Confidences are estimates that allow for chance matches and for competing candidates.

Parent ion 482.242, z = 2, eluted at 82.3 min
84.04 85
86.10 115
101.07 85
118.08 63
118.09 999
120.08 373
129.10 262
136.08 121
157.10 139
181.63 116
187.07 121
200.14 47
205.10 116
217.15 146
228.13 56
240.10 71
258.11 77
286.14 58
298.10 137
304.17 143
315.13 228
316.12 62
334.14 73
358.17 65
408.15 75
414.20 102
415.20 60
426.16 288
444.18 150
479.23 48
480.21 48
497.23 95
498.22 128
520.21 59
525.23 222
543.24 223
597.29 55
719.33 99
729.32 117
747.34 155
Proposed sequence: EGEQVFGVV
Certainty: confident, 99%
Mods: none | Explained intensity: 79% | Cleavage: one end was not made by the enzyme | Stretches of unproven order: E1-G2, F6-G7
Ion assignments:
84.04,immonium E-H2O
101.07,immonium Q
118.09,y1
120.08,immonium F
129.10,GV-CO internal
157.10,GV internal
187.07,b2
200.14,QV-CO internal
205.10,FG internal
217.15,y2
228.13,QV internal
240.10,EQ-H2O internal
258.11,EQ internal
298.10,b3-H2O
304.17,VFG internal
315.13,GEQ internal
316.12,b3
414.20,GEQV internal
426.16,b4-H2O
444.18,b4
525.23,b5-H2O
543.24,b5
719.33,a7
729.32,b7-H2O
747.34,b7

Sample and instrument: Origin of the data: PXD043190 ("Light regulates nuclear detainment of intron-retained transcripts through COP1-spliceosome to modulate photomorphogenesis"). The sample analysed here came from Arabidopsis thaliana. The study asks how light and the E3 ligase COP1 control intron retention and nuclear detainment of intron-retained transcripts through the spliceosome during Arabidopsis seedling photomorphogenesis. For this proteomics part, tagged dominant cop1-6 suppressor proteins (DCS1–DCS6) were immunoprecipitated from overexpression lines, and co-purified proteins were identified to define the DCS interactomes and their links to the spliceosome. Conditions of this sample: genotype: DCS1 overexpression (YFP tag); treatment: immunoprecipitation bait DCS1 (YFP tag). Enzyme: trypsin. The mass spectrometer used was Orbitrap Fusion, with HCD as the fragmentation method.